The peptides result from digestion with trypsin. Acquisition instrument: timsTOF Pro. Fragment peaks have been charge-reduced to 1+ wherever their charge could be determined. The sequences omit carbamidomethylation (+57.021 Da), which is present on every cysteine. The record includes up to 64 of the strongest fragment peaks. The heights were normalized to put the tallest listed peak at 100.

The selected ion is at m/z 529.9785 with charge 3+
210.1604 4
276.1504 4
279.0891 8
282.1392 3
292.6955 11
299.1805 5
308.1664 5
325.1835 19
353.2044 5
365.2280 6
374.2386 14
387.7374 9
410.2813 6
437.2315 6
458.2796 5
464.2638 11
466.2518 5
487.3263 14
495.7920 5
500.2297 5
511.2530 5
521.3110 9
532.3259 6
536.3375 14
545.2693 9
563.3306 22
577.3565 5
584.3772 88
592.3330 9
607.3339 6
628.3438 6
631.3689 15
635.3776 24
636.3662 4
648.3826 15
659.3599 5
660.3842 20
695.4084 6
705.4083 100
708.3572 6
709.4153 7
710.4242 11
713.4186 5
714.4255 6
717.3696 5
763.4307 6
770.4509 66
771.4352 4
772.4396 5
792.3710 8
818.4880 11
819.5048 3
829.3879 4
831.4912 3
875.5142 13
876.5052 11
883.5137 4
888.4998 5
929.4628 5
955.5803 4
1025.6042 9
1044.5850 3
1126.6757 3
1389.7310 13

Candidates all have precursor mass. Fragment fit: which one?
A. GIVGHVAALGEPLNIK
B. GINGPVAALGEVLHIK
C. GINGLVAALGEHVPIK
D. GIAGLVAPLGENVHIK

Best fit: A
b and y ions matched in the spectrum: 16 for A, 1 for B, 1 for C and 1 for D.

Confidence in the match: confident
Annotated peaks: 292.70: y5(2+), 353.20: b8(2+), 374.24: y3, 464.26: b5, 487.33: y4, 563.33: b6, 584.38: y5, 631.37: y12(2+), 695.41: y6-18, 705.41: b8, 709.42: y14(2+), 713.42: y6, 770.45: y7, 818.49: b9, 875.51: b10, 883.51: y8, 1025.60: y10